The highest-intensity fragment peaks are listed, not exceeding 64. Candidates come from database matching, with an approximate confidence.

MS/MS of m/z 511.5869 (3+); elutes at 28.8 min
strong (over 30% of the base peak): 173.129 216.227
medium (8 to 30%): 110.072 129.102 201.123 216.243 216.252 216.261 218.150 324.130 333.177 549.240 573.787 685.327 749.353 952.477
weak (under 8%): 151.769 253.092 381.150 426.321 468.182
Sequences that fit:
1. TVADHGPAVSGAHN(deam)AK: 90%
PTMs: deamidation on N14; Precursor mass error: +0.6 ppm; Share of listed intensity explained: 70%; Bond coverage: 7 of 15; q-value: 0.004; Protein: ATP-citrate synthase (ATP-citrate (Pro-S-)-lyase) (NAMH_0714, B9L917); Residues: 411-426; Measured neutral mass: 1531.739 Da; Order not fixed by the main ion series: T1-V2, A3-D4, H5-G6, P7-A8, S10-H13, A15-K16
Fragment assignments: y2 +AK = 218.150; y3 +N(deam) = 333.177; y7 = 685.327; y10 +PAV = 952.477; y12++ +HG = 573.787; b2 +TV = 201.123; b8 = 749.353; y1-H2O = 129.102; a2 = 173.129; int(DH) = 253.092; int(ADH) = 324.130; int(ADHG) = 381.150; imm. H = 110.072

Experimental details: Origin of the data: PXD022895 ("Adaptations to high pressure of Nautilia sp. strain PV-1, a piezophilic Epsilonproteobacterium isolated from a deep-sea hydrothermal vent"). Sample from Nautilia sp. PV-1. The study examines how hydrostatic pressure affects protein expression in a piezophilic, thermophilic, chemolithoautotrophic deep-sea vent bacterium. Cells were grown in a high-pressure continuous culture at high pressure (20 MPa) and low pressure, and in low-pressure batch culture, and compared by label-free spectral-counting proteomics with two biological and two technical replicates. Conditions of this sample: strain: PV-1; material: cells; genome: NZ_CP026530. The proteins were cleaved with trypsin. Instrument used: Q Exactive HF.